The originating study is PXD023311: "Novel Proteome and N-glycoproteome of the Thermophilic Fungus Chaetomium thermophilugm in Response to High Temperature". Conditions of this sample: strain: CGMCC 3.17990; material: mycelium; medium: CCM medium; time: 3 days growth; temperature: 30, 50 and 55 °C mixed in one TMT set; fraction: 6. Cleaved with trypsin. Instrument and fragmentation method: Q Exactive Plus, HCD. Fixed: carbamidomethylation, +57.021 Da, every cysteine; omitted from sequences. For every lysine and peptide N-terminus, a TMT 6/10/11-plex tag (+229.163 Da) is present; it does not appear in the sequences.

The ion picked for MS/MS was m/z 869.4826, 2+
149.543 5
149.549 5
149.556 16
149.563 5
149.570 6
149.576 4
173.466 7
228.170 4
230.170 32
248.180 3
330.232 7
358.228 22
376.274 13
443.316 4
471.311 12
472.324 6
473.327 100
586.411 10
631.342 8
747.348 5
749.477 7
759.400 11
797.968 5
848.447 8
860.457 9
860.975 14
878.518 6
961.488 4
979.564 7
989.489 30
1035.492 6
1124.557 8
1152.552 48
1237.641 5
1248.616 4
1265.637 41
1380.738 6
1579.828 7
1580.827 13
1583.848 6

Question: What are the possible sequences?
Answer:
1) QLCQTEYIPK (very strong)

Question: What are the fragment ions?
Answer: y2 at 473.327, b7 at 1152.552, b8 at 1265.637, whole tag at 230.170, b6 at 989.489, b1 at 358.228, precursor-17(2+) at 860.975, y1 at 376.274, b2 at 471.311, b4 at 759.400, y3 at 586.411, a7 at 1124.557, b3 at 631.342, y6 at 979.564, a1 at 330.232, y4 at 749.477, y9 at 1380.738, y5 at 878.518, a8 at 1237.641, a6 at 961.488, b8-17 at 1248.616, a2 at 443.316